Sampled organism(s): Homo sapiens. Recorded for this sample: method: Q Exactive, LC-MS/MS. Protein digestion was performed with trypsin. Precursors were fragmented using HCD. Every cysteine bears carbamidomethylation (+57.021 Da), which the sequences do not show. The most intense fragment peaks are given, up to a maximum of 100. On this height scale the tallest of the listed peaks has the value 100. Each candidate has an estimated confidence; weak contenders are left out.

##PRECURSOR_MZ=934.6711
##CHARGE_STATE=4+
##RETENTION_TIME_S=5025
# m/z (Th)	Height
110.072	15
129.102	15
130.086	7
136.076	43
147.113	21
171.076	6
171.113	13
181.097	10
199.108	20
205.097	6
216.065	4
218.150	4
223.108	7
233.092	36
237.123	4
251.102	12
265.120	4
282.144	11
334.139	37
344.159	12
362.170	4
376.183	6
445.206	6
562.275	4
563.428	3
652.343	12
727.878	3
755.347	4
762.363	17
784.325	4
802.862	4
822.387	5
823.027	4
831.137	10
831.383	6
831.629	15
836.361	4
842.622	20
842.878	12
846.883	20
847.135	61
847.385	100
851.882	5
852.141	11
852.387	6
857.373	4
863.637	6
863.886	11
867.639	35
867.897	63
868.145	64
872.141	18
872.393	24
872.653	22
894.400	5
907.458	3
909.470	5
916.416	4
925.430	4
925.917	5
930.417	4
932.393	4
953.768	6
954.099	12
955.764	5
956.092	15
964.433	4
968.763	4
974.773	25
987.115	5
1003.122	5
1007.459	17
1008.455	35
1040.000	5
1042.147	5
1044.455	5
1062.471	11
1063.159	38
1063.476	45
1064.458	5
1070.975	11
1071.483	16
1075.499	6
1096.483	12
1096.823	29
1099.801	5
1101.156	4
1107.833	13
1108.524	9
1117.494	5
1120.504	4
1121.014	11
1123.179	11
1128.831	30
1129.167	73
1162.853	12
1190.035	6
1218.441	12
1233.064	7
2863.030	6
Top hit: YSTPTYTGGQSESHVQSASEDTVTERVEM[+15.9949]SVNDK
Confidence: fairly confident, 90%
Backbone bonds with an ion: 12 of 33 | Organism: Homo sapiens | Precursor neutral mass: 3734.655 Da | Order taken from the database: Y1-S2, T5-Y6, G9-H14, Q16-D21, T22-M29, S30-V31, N32-D33
What each peak is: 847.385 [y31^4 2nd isotope] | 1129.167 [y31^3 isotope] | 847.135 [y31^4 isotope] | 136.076 [imm. Y] | 334.139 [b3-H2O] | 233.092 [b2-H2O] | 1008.455 [y28^3] | 1128.831 [y31^3] | 1096.823 [y30^3 isotope] | 974.773 [y27^3] | 872.393 [y32^4 isotope] | 147.113 [y1] | 846.883 [y31^4] | 872.141 [y32^4] | 762.363 [y13^2] | 1071.483 [y19^2 isotope] | 956.092 [y26^3 isotope] | 110.072 [imm. H] | 129.102 [y1-H2O] | 1096.483 [y30^3] | 344.159 [internal PTY-H2O] | 251.102 [b2] | 1070.975 [y19^2] | 1121.014 [y20^2 isotope] | 1062.471 [y19-NH3^2] | 130.086 [y1-NH3] | 223.108 [a2] | 376.183 [y3] | 1075.499 [y9-H2O] | 955.764 [y26^3] | 1120.504 [y20^2] | 562.275 [y5] | 362.170 [internal PTY] | 932.393 [b18-H2O^2] | 930.417 [prec-NH3^4]